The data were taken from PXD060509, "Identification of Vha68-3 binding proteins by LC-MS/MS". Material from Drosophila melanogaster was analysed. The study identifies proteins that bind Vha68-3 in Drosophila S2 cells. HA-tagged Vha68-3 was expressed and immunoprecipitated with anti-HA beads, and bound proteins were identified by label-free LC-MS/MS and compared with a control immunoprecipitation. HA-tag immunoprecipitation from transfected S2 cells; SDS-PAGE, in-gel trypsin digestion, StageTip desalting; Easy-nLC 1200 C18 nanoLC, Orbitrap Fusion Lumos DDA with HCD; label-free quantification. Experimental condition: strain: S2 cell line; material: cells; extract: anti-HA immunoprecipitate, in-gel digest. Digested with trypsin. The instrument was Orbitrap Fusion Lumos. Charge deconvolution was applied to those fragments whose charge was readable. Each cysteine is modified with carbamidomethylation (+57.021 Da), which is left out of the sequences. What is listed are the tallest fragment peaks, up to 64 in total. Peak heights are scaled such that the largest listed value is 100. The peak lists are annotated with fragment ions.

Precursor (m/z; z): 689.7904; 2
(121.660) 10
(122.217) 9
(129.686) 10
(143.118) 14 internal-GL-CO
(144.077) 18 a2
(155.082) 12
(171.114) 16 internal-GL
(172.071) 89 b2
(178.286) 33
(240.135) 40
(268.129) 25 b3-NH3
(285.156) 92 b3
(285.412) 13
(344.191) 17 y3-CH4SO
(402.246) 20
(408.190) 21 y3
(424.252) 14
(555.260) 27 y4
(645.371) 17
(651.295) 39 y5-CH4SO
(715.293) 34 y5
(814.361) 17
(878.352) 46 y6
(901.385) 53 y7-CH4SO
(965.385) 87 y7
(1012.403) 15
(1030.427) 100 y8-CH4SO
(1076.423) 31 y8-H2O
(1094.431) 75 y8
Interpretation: NGLESYCFNM(ox)K
Match confidence: 0.99
Formula: C58H87N15O20S2; Calculated mass: 1377.5693 Da; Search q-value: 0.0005; Protein match: Heat shock 70 kDa protein cognate 4 (Hsc70-4, P11147); Order not fixed by the main ion series: N1-G2, N9-K11